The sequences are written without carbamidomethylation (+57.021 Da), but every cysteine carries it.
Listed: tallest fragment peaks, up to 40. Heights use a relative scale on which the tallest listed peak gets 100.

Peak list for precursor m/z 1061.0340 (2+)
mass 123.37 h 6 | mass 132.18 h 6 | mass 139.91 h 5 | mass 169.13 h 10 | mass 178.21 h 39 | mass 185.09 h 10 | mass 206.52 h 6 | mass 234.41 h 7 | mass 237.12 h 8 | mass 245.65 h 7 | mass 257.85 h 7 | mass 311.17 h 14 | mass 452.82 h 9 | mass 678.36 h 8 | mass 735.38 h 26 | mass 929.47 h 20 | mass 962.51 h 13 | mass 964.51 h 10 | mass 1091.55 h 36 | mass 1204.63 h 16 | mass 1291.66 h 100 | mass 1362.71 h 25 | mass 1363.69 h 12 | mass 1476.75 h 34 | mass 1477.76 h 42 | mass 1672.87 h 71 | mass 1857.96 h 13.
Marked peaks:
678.36 y6
735.38 y7
962.51 y9
1091.55 y10
1204.63 y11
1291.66 y12
1362.71 y13
1476.75 y14
1672.87 y16
237.12 a2
185.09 int PS
311.17 int PVN
1477.76 y14 isotope
Candidate: YTPSPVNASLENLGGGEFLR - probable, 90%
Mods: none
Theoretical neutral mass: 2120.0538 Da
Intensity explained: 72%
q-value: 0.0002

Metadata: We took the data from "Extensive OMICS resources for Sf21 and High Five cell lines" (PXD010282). Organisms in this study: Spodoptera frugiperda and Trichoplusia ni. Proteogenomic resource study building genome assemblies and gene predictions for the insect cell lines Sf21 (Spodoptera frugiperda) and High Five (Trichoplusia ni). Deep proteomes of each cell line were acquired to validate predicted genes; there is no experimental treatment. The digest was prepared with trypsin. Fragments with a clear isotope pattern were recalculated as singly charged ions.